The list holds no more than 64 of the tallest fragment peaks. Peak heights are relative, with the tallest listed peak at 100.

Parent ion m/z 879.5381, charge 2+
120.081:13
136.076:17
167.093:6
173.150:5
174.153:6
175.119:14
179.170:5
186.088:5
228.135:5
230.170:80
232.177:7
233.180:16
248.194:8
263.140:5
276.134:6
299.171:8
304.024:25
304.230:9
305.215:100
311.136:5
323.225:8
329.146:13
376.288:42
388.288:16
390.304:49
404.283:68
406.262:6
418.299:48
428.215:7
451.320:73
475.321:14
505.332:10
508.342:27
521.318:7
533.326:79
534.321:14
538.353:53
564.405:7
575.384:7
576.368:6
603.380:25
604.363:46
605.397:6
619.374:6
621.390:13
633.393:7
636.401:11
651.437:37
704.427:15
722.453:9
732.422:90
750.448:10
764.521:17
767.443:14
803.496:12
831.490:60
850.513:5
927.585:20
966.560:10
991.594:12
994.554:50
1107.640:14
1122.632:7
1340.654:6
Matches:
* (+304.21)-VEAQVYILSK(+304.21)	0.99
Modifications: a TMTpro tag on the N-terminus and a TMTpro tag on K10
Molecular formula: C69[13C]14H138N14[15N]4O22
Bonds covered: 9 of 9
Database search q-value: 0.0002
Order not shown by the fragments: none
Explained peaks:
120.081:13 (none)
136.076:17 (imm Y)
167.093:6 (none)
173.150:5 (none)
174.153:6 (none)
175.119:14 (none)
179.170:5 (none)
186.088:5 (none)
228.135:5 (internal-QV)
230.170:80 (none)
232.177:7 (none)
233.180:16 (none)
248.194:8 (none)
263.140:5 (internal-VY)
276.134:6 (none)
299.171:8 (internal-AQV)
304.024:25 (none)
304.230:9 (none)
305.215:100 (cleaved tag)
311.136:5 (internal-EAQ-H2O)
323.225:8 (none)
329.146:13 (internal-EAQ)
376.288:42 (a1)
388.288:16 (none)
390.304:49 (none)
404.283:68 (b1)
406.262:6 (none)
418.299:48 (none)
428.215:7 (internal-EAQV)
451.320:73 (y1)
475.321:14 (none)
505.332:10 (a2)
508.342:27 (none)
521.318:7 (none)
533.326:79 (b2)
534.321:14 (none)
538.353:53 (y2)
564.405:7 (none)
575.384:7 (none)
576.368:6 (a3)
603.380:25 (none)
604.363:46 (b3)
605.397:6 (none)
619.374:6 (none)
621.390:13 (none)
633.393:7 (none)
636.401:11 (none)
651.437:37 (y3)
704.427:15 (a4)
722.453:9 (none)
732.422:90 (b4)
750.448:10 (none)
764.521:17 (y4)
767.443:14 (none)
803.496:12 (a5)
831.490:60 (b5)
850.513:5 (none)
927.585:20 (y5)
966.560:10 (a6)
991.594:12 (none)
994.554:50 (b6)
1107.640:14 (b7)
1122.632:7 (none)
1340.654:6 (none)

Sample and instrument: The sample originates from Rattus norvegicus. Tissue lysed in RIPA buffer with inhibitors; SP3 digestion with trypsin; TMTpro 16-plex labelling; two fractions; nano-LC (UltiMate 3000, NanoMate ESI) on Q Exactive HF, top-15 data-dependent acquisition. Sample conditions: strain: Wistar (RjHan:WI), male; material: liver; fraction: 1. The digest was prepared with trypsin. Acquisition: HCD on Q Exactive HF.